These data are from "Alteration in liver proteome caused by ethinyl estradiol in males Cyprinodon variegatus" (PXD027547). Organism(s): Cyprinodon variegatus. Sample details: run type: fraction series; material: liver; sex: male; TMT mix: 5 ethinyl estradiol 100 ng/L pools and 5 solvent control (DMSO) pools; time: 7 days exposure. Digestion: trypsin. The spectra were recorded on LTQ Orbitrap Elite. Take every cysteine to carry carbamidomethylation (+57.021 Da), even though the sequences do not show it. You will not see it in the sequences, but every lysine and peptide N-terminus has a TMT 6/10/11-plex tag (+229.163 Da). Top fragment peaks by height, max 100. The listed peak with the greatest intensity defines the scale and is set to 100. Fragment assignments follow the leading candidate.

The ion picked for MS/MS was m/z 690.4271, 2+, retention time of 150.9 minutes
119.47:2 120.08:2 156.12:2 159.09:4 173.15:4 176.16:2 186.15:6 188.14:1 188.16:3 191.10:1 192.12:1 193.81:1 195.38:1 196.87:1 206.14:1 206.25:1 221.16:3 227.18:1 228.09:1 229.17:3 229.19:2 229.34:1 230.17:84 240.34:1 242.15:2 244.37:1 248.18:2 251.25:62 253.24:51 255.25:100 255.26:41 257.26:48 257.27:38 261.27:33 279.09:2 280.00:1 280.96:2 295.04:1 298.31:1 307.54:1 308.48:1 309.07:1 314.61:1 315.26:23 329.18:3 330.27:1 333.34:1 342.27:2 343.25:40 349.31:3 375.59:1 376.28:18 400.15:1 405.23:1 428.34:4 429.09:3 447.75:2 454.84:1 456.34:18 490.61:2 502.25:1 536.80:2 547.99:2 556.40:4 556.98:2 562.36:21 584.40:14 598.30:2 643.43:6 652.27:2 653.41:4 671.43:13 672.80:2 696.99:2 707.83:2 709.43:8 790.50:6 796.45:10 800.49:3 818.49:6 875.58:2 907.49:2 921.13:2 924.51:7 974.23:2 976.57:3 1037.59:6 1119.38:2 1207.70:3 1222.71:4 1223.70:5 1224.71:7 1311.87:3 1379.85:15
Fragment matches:
376.28 y1 +K
562.36 y2 +W
709.43 y3 +F
796.45 y4 +S
924.51 y5 +Q
1037.59 y6 +L
343.25 b1 +L
456.34 b2 +L
584.40 b3 +Q
671.43 b4 +S
818.49 b5 +F
907.49 y5-NH3
653.41 b4-H2O
800.49 b5-H2O
315.26 a1
428.34 a2
556.40 a3
643.43 a4
790.50 a5
1379.85 p
329.18 int. LQS
120.08 immonium F
159.09 immonium W
230.17 tag ion
Best match: LLQSFWK
Match confidence: 0.99
Molecular formula: C62[13C]8H108N12[15N]2O14; Source protein: Programmed cell death protein 4 (A0A3Q2CAU8); Protein's organism: Cyprinodon variegatus; Residues whose order the peaks leave open: none